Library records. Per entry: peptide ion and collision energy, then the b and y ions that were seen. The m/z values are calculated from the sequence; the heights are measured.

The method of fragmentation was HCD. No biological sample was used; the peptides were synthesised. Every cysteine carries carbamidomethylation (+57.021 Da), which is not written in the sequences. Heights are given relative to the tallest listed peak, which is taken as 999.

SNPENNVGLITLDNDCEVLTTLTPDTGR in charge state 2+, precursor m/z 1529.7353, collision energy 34
175.1190|195 "y1",
333.1881|877 "y3",
545.2678|999 "y5",
646.3155|381 "y6",
759.3995|242 "y7",
860.4472|180 "y8",
961.4949|218 "y9",
1074.5790|178 "y10",
1462.7206|97 "y13"

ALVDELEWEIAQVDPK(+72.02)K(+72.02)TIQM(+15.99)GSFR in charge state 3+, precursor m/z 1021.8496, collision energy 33
175.1190|365 "y1",
185.1284|489 "b2",
284.1969|86 "b3",
307.1418|52 "y5 2+",
322.1874|97 "y2",
399.2238|115 "b4",
409.2194|74 "y3",
466.2408|371 "y4",
528.2664|256 "b5",
578.2950|68 "y9 2+",
613.2762|250 "y5",
641.3505|237 "b6",
678.3530|173 "y10 2+",
726.8794|999 "y11 2+",
741.3348|636 "y6",
770.3931|313 "b7",
784.3929|85 "y12 2+",
854.4189|264 "y7",
955.4666|850 "y8",
956.4724|678 "b8",
1085.5150|513 "b9",
1155.5826|542 "y9",
1198.5990|240 "b10",
1269.6361|87 "b11",
1355.6987|95 "y10",
1371.6808|66 "b23 2+",
1452.7516|852 "y11",
1496.7522|64 "y24 2+",
1496.7632|64 "b13",
1567.7784|404 "y12"

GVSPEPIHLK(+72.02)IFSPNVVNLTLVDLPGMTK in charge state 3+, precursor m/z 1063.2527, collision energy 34
147.1128|194 "y1",
157.0972|104 "b2",
244.1292|108 "b3",
248.1605|172 "y2",
379.2010|64 "y3",
436.2224|110 "y4",
533.2752|999 "y5",
646.3593|217 "y6",
761.3862|250 "y7",
860.4546|281 "y8",
973.5387|228 "y9",
1057.5858|97 "b19 2+",
1074.5863|304 "y10",
1130.6205|162 "b10",
1243.7045|145 "b11",
1301.7134|140 "y12",
1390.7729|189 "b12",
1400.7817|107 "y13",
1477.8049|181 "b13"

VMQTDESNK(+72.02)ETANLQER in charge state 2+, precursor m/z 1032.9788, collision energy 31
175.1190|890 "y1",
231.1162|227 "b2",
304.1616|238 "y2",
359.1747|599 "b3",
432.2201|999 "y3",
480.7409|295 "y8 2+",
545.3042|274 "y4",
659.3471|472 "y5",
704.2920|530 "b6",
730.3842|40 "y6",
831.4319|759 "y7",
917.9243|81 "y15 2+",
960.4745|839 "y8",
1105.4830|105 "b9",
1160.5906|778 "y9",
1274.6335|78 "y10",
1361.6655|693 "y11",
1520.6533|169 "b13",
1706.7827|160 "y14"

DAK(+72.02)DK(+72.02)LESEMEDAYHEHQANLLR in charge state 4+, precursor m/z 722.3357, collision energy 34
175.1190|356 "y1",
187.0713|183 "b2",
288.2030|225 "y2",
351.6689|91 "b5 2+",
387.1874|799 "b3",
401.2871|74 "y3",
408.2109|28 "b6 2+",
426.2459|37 "y7 2+",
451.2337|16 "y11 3+",
472.7322|27 "b7 2+",
489.5760|31 "y12 3+",
490.7672|47 "y8 2+",
502.2144|328 "b4",
515.3300|180 "y4",
559.2967|485 "y9 2+",
576.2704|83 "y14 3+",
586.3671|375 "y5",
640.8284|330 "y10 2+",
676.3469|589 "y11 2+",
702.3304|598 "b5",
714.4257|386 "y6",
733.8604|759 "y12 2+",
768.3245|31 "b12 2+",
798.3817|862 "y13 2+",
815.4146|266 "b6",
851.4846|815 "y7",
863.9019|983 "y14 2+",
928.4232|284 "y15 2+",
944.4571|111 "b7",
971.9392|999 "y16 2+",
980.5272|684 "y8",
1031.4891|26 "b8",
1036.4606|502 "y17 2+",
1093.0026|283 "y18 2+",
1117.5861|571 "y9",
1250.5741|24 "y20 2+",
1280.6494|181 "y10",
1351.6865|93 "y11",
1466.7135|67 "y12",
1595.7561|27 "y13"

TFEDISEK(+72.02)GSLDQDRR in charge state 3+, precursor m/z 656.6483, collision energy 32
175.1190|171 "y1",
249.1234|215 "b2",
331.2201|165 "y2",
378.1660|43 "b3",
493.1929|52 "b4",
540.2482|75 "b9 2+",
573.7968|147 "y9 2+",
574.3056|334 "y4",
638.3180|31 "y10 2+",
681.8340|593 "y11 2+",
689.3325|65 "y5",
738.3761|240 "y12 2+",
795.8895|397 "y13 2+",
860.4108|999 "y14 2+",
933.9451|31 "y15 2+"

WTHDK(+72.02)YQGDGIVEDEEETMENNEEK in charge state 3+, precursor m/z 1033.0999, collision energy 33
147.1128|168 "y1",
276.1554|188 "y2",
405.1980|115 "y3",
425.1932|89 "b3",
516.2327|57 "b7 2+",
519.2409|296 "y4",
540.2201|252 "b4",
544.7434|51 "b8 2+",
602.2569|93 "b9 2+",
630.7676|293 "b10 2+",
633.2839|607 "y5",
687.3097|56 "b11 2+",
740.3362|523 "b5",
762.3264|753 "y6",
893.3669|526 "y7",
903.3995|428 "b6",
994.4146|756 "y8",
1031.4581|409 "b7",
1088.4796|115 "b8",
1123.4572|487 "y9",
1203.5065|261 "b9",
1252.4998|308 "y10",
1260.5280|999 "b10",
1373.6121|610 "b11",
1381.5424|154 "y11",
1472.6804|186 "b12",
1496.5693|312 "y12",
1601.7230|62 "b13",
1625.6119|319 "y13",
1724.6803|130 "y14"

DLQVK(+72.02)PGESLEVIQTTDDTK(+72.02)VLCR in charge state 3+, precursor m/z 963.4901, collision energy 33
175.1190|344 "y1",
229.1183|433 "b2",
357.1768|999 "b3",
456.2453|478 "b4",
656.3614|417 "b5",
684.3563|84 "b12 2+",
963.4888|507 "b17 2+"

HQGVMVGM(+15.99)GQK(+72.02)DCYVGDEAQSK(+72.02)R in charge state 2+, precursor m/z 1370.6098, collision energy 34
175.1190|871 "y1",
266.1248|999 "b2",
422.2146|568 "b4",
462.2671|793 "y3",
553.2551|575 "b5"

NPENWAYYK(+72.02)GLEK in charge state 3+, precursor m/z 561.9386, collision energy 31
147.1128|361 "y1",
212.1030|97 "b2",
276.1554|185 "y2",
323.6921|11 "y5 2+",
341.1456|239 "b3",
389.2395|89 "y3",
405.2238|151 "y6 2+",
446.2609|618 "y4",
455.1885|247 "b4",
486.7555|137 "y7 2+",
615.3137|28 "y9 2+",
641.2678|281 "b5",
646.3770|651 "y5",
648.2882|7 "b10 2+",
712.3049|316 "b6",
736.8564|10 "y11 2+",
809.4404|999 "y6",
875.3682|79 "b7",
972.5037|490 "y7",
1038.4315|29 "b8",
1295.5691|11 "b10"

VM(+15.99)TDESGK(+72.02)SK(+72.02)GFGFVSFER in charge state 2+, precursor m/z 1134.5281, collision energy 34
175.1190|999 "y1",
247.1111|341 "b2",
304.1616|92 "y2",
348.1588|65 "b3",
451.2299|259 "y3",
463.1857|72 "b4",
538.2620|614 "y4",
637.3304|220 "y5",
841.4203|510 "y7",
988.4887|246 "y8",
1045.5101|841 "y9",
1245.6262|408 "y10",
1332.6583|870 "y11",
1532.7744|122 "y12",
1589.7958|236 "y13",
1676.8279|427 "y14"

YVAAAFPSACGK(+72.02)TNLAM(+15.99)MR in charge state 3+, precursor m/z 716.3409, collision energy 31
175.1190|177 "y1",
227.1011|48 "y3 2+",
263.1390|204 "b2",
319.1617|70 "y5 2+",
334.1761|125 "b3",
405.2133|66 "b4",
453.1948|110 "y3",
476.2504|54 "b5",
524.2319|179 "y4",
555.2758|51 "y9 2+",
623.3188|97 "b6",
637.3160|170 "y5",
648.3081|31 "b12 2+",
751.3589|51 "y6",
755.8534|32 "b14 2+",
762.8520|47 "y13 2+",
807.4036|45 "b8",
812.3954|17 "b15 2+",
852.4066|129 "y7",
921.4317|999 "b17 2+",
1038.4713|95 "b10",
1109.5442|82 "y9",
1269.5748|32 "y10",
1510.6995|8 "b14"